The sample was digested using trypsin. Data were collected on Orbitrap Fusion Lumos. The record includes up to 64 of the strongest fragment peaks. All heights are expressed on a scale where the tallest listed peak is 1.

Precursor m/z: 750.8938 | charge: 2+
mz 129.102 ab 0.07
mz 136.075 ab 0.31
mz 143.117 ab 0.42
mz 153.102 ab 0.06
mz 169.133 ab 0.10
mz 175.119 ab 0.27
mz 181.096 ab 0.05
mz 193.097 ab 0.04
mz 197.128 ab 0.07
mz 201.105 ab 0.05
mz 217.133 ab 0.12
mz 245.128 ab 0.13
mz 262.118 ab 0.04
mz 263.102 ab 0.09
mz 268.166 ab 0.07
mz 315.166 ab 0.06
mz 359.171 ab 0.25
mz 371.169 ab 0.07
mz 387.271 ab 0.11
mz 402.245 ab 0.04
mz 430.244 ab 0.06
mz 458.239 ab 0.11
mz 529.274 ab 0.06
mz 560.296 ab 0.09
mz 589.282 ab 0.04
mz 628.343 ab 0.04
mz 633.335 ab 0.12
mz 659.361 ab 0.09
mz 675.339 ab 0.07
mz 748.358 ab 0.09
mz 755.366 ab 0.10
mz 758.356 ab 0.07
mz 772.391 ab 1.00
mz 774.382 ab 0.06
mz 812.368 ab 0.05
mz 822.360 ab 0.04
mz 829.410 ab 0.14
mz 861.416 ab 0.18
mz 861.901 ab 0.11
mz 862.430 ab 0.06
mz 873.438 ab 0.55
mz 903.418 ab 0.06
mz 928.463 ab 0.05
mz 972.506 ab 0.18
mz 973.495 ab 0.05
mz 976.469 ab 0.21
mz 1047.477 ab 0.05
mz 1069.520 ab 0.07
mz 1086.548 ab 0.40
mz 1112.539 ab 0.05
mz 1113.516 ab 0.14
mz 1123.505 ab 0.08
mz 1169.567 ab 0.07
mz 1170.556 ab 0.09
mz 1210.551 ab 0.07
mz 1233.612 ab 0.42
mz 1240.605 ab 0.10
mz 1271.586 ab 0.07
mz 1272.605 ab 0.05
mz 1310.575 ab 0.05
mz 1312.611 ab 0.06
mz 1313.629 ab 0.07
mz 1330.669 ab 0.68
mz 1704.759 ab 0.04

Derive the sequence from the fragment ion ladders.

The precursor appears at m/z 750.8938 with charge 2+; its neutral mass is 1499.773 Da.

The y ions, taken from the C-terminus, build up from water plus a proton (19.018):
y1 175.119: +156.101 = R
y3 402.245: +227.126 = a gap (could be A + R, or L/I + N, or Q + V, in either order)
y? 675.339: +273.094 = a gap (could be S + W, in either order)
y? 772.391: +97.052 = P
y? 873.438: +101.047 = T
y? 972.506: +99.068 = V
y? 1086.548: +114.042 = N
y? 1233.612: +147.064 = F
y? 1330.669: +97.057 = P
Gap from the last y ion to MH+: 170.11 = L/I with the terminal +57.02

b-ion series, N-terminus onward, starting at 1.007 (a proton):
b? 268.166: +267.159 = an unread stretch
b? 529.274: +261.108 = a gap (could be F + N, in either order)
b? 628.343: +99.069 = V

Sequence with mass gaps: (cam)-LPFNVTP<273.094><227.126>R. Leu and Ile weigh the same, so both are written L.

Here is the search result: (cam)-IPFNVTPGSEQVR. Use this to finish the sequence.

273.094 Da is GSE, whose residues add up to 273.096.
227.126 Da is QV, whose residues add up to 227.127.
Peptide mass: 1499.773 Da (calculated).

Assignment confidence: fairly high
Annotation: 143.12 a1; 175.12 y1; 217.13 int. PF-CO; 245.13 int. PF; 262.12 int. FN; 268.17 b2; 315.17 int. NVT; 359.17 int. PFN; 402.25 y3; 458.24 int. PFNV; 529.27 b4; 628.34 b5; 675.34 y6; 755.37 y7-NH3; 772.39 y7; 873.44 y8; 972.51 y9; 1069.52 y10-NH3; 1086.55 y10; 1233.61 y11; 1330.67 y12